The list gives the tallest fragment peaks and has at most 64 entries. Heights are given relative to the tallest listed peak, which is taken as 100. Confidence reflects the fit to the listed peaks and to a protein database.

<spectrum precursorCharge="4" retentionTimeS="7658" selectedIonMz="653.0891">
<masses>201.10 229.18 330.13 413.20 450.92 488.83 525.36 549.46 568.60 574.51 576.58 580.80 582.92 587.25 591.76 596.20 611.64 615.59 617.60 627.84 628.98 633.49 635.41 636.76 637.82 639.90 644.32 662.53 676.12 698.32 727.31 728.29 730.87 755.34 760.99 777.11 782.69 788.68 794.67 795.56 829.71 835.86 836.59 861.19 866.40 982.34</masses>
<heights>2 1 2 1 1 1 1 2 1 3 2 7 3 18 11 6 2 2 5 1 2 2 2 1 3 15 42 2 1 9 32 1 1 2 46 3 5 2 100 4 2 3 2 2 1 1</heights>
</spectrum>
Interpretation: DLTTSEIEEQIKSSKEELFNLR, probability 0.99
Mods: none; Chemical formula: C112H185N29O42; Calculated monoisotopic mass: 2608.3232 Da; Precursor error: +1.6 ppm; Matched intensity: 68%; Species: Staphylococcus aureus
Annotated peaks:
201.10 a2
549.46 y4
574.51 y14^3
617.60 y15^3
644.32 y5-18
698.32 y17^3
727.31 y18^3
760.99 y19^3
794.67 y20^3
861.19 y14^2

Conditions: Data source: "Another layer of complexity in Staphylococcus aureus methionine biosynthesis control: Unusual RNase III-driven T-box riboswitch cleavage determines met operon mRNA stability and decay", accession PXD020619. Organism: Staphylococcus aureus subsp. aureus str. Newman. Digest: trypsin. Fragmentation method: CID. Fragments were measured at unit resolution, so match them within 0.5 m/z.